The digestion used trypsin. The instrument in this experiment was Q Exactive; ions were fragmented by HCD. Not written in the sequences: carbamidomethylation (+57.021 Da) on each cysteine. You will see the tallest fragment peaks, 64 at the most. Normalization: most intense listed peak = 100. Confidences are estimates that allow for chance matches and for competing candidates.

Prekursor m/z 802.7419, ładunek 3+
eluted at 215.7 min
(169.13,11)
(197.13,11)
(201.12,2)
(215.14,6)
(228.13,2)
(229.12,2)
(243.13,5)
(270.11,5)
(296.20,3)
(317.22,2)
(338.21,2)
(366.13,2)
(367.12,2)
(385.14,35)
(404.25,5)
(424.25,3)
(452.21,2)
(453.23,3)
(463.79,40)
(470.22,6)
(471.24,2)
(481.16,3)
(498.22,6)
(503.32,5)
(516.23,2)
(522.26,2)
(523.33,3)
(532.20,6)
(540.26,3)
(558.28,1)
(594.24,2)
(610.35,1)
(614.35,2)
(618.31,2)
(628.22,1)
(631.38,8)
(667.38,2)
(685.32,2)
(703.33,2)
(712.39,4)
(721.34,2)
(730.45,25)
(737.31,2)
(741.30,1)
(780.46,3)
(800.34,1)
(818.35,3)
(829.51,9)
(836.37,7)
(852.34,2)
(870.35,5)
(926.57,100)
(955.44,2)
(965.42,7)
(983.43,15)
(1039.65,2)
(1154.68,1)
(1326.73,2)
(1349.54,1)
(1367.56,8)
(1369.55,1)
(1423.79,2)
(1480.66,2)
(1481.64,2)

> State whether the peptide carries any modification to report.
The answer is no.

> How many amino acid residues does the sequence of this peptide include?
Peptide length = 22 residues.

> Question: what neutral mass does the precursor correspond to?
A neutral mass of 2405.204 Da follows from (m/z − 1.00728) × 3.

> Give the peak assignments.
317.22 y3 +GLK | 404.25 y4 +S | 503.32 y5 +V | 631.38 y6 +Q | 730.45 y7 +V | 829.51 y8 +V | 926.57 y9 +P | 463.79 y9++ | 1039.65 y10 +I | 1154.68 y11 +D | 1326.73 y13 +GD | 1423.79 y14 +P | 712.39 y14++ | 243.13 b2 +EL | 558.28 b5 +LDS | 721.34 b6 +Y | 836.37 b7 +D | 983.43 b8 +F | 1367.56 b12 | 1480.66 b13 +I | 614.35 y6-NH3 | 338.21 b3-H2O | 453.23 b4-H2O | 540.26 b5-H2O | 703.33 b6-H2O | 818.35 b7-H2O | 965.42 b8-H2O | 215.14 a2 | 955.44 a8 | 169.13 int PV-CO | 197.13 int PV | 201.12 int LD-CO | 228.13 int VQ | 229.12 int LD | 270.11 int PGD | 296.20 int PVV | 366.13 int DSY | 385.14 int PGDD | 424.25 int PVVQ | 481.16 int DSYD | 498.22 int PGDDI | 523.33 int PVVQV | 610.35 int PVVQVS

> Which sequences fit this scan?
ELLDSYDFPGDDIPVVQVSGLK
Probability: 99%
Also possible: n/a

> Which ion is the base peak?
The peak at m/z 926.57 is y9: the last 9 residues (PVVQVSGLK), charge 1+.